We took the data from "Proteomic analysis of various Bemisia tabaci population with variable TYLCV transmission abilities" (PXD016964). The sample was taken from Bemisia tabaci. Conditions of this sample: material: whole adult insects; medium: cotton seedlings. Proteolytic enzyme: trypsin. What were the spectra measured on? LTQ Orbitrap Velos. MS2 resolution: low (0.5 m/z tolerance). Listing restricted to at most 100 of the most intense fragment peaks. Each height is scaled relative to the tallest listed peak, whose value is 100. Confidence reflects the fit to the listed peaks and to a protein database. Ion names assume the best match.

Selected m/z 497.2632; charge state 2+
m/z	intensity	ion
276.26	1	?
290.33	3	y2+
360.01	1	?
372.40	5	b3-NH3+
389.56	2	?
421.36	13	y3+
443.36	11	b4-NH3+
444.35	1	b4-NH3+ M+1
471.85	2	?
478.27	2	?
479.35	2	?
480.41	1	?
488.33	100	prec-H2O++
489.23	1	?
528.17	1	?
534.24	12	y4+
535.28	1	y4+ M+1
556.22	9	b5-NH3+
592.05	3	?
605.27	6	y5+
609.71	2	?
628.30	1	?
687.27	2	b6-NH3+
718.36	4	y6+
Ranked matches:
#1 QFLALMDR (secure, 99%)
Modifications: none
Formula: C44H72N12O12S
Calculated mass: 992.5113 Da
Precursor mass error: +0.5 ppm
Share of listed intensity explained: 90%
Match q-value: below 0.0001
Source protein: Uncharacterized protein (BEMITA_LOCUS4465, A0A9P0A3X0)
Location: 161-168
Neutral mass: 992.512 Da